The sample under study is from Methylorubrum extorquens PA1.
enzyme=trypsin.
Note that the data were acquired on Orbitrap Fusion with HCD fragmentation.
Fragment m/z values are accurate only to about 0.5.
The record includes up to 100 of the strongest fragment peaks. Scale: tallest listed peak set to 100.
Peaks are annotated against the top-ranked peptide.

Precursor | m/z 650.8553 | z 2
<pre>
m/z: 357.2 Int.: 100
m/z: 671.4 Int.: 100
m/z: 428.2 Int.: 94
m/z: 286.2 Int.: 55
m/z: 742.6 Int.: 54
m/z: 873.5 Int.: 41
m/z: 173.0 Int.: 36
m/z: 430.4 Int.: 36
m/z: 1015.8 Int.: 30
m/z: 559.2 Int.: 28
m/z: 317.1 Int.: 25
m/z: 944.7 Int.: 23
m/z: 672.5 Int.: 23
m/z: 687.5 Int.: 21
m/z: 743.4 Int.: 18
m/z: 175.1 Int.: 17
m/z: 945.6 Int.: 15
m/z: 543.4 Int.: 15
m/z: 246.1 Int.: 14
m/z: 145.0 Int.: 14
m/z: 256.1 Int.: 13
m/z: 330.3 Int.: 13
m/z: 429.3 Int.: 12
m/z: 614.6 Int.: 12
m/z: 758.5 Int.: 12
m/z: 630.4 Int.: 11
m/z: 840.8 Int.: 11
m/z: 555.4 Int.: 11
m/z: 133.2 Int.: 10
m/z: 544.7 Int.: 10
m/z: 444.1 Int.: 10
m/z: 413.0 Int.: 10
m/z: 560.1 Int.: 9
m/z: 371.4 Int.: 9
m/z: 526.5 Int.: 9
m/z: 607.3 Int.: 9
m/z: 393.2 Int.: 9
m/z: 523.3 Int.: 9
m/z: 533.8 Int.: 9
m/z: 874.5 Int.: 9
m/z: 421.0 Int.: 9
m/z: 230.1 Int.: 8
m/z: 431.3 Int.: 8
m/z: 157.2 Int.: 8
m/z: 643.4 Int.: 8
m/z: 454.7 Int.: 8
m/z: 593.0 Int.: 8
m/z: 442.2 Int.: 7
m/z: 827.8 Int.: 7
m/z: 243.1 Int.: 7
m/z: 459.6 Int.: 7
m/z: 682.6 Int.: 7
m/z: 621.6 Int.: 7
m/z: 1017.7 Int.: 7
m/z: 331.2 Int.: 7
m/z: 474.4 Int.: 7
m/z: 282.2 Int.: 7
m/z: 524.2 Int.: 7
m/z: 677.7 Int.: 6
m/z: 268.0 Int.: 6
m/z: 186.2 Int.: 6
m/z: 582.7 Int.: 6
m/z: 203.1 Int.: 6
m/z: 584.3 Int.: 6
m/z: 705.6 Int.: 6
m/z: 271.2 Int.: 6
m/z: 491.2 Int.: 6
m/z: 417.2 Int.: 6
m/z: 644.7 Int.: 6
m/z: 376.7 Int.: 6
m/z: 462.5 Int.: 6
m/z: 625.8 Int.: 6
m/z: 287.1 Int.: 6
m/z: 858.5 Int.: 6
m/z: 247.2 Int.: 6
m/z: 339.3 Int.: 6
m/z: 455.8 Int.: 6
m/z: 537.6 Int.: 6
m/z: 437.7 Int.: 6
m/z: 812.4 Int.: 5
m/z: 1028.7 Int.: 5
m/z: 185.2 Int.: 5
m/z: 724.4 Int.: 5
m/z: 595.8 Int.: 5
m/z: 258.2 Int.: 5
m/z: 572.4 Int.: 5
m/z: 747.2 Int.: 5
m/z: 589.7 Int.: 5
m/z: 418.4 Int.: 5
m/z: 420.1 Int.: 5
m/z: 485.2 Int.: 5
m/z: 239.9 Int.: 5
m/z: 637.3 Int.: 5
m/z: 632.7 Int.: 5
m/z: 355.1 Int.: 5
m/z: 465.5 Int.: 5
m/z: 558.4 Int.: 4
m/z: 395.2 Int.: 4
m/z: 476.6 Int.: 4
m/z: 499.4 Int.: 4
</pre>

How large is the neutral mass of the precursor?
1299.696 Da, which is the difference m/z − 1.00728 multiplied by 2.

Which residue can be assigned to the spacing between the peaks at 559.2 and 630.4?
Gap: 71.2 | Match: alanine (A) | Residue mass: 71.0

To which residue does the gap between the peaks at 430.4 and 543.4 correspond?
A gap of 113.0 fits leucine or isoleucine (L/I), residue mass 113.1.

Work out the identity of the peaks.
175.1 [y1 +R], 246.1 [y2 +A], 317.1 [y3 +A], 430.4 [y4 +L], 543.4 [y5 +I], 614.6 [y6 +A], 671.4 [y7 +G], 742.6 [y8 +A], 873.5 [y9 +M], 944.7 [y10 +A], 1015.8 [y11 +A], 173.0 [b1 +(carb)-E], 286.2 [b2 +I], 357.2 [b3 +A], 428.2 [b4 +A], 559.2 [b5 +M], 630.4 [b6 +A], 687.5 [b7 +G], 758.5 [b8 +A], 157.2 [y1-H2O], 339.3 [b3-H2O], 145.0 [a1], 258.2 [a2], 429.3 [b4 iso1], 431.3 [y4 iso1], 560.1 [b5 iso1], 672.5 [y7 iso1], 743.4 [y8 iso1], 874.5 [y9 iso1], 945.6 [y10 iso1]

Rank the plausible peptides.
(carb)-EIAAMAGAILAAR [0.90]

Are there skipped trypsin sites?
None were missed.

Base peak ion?
m/z 357.2 = b3; the first 3 residues (EIA), charge 1+.